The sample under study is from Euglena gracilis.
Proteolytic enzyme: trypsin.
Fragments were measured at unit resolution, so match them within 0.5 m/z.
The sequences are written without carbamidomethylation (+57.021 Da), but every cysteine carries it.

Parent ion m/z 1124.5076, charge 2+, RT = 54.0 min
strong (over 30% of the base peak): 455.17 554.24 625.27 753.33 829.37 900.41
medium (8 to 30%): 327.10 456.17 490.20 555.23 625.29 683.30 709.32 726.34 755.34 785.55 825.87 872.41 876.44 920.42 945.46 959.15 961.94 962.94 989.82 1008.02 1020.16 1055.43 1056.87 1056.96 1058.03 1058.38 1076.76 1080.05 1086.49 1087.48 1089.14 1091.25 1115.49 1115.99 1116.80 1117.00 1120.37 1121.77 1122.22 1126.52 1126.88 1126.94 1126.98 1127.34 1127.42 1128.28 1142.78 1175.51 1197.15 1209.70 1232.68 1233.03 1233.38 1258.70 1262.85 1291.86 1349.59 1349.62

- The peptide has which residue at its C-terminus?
  R, that is, arginine.

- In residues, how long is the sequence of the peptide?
  Its length is 17 residues.

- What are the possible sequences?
  YYQVAQFDFWAFQTYDR
Estimated confidence: 0.99
Other possibilities: -

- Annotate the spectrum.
  829.37 = y6, 1086.49 = y8, 327.10 = b2, 455.17 = b3, 625.27 = b5, 753.33 = b6, 872.41 = a7, 554.24 = y4 or b4, 900.41 = y7 or b7, 1115.49 = parent-H2O++, 456.17 = b3 13C

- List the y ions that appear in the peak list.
  y6 and y8.

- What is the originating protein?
  Beta-1,3-glucan synthase (GSL2, A0A1W7HIL6), residues 235 to 251.

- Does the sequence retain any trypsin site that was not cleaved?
  Missed sites: 0.

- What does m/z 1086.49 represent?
  That peak, m/z 1086.49, is y8: the last 8 residues (WAFQTYDR), charge 1+.